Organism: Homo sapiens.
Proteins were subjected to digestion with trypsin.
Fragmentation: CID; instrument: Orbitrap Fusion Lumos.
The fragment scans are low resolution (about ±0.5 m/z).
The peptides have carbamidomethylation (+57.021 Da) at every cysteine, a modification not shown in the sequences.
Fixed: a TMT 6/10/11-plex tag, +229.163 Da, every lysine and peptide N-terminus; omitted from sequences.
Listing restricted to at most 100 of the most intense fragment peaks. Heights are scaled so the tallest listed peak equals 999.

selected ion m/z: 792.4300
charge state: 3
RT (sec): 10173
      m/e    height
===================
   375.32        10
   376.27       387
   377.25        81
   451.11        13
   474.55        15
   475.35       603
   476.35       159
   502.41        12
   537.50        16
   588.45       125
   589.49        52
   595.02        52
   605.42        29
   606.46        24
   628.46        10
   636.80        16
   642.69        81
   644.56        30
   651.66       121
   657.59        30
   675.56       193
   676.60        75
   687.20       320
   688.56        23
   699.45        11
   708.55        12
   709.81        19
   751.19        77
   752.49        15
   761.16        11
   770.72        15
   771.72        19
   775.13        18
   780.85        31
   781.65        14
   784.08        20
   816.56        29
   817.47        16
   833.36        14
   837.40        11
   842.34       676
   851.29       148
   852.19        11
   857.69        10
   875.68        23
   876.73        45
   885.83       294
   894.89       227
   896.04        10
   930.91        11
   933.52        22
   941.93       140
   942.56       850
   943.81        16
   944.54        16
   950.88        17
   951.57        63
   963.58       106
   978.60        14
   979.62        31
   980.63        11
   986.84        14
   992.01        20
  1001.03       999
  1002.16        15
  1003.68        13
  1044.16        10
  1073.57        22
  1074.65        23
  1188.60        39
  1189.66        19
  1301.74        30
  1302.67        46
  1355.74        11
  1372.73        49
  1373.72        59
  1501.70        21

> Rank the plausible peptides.
  DNEVEQEDLAQSLSLVK - 0.99

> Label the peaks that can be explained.
y(1) = 376.27, y(1) 13C = 377.25, y(2) = 475.35, y(2) 13C = 476.35, y(3) = 588.45, y(3) 13C = 589.49, b(9)++ or y(10)++ = 651.66, y(4)-H2O = 657.59, y(4) = 675.56, y(4) 13C = 676.60, b(10)++ or b(4) = 687.20, b(11)++ = 751.19, y(12)++ = 780.85, b(5) = 816.56, b(5) 13C = 817.47, b(13)-H2O++ = 842.34, b(13)++ = 851.29, y(6) = 875.68, y(14)++ or b(14)++ = 894.89, b(15)-H2O++ = 941.93, b(7) = 1073.57, y(8) = 1074.65, b(8) = 1188.60, b(8) 13C = 1189.66, b(9) = 1301.74, y(10) = 1302.67, b(10) = 1372.73

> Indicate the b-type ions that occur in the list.
b5, b7, b8, b9, b10, b11 and b13.

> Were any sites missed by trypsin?
No missed sites.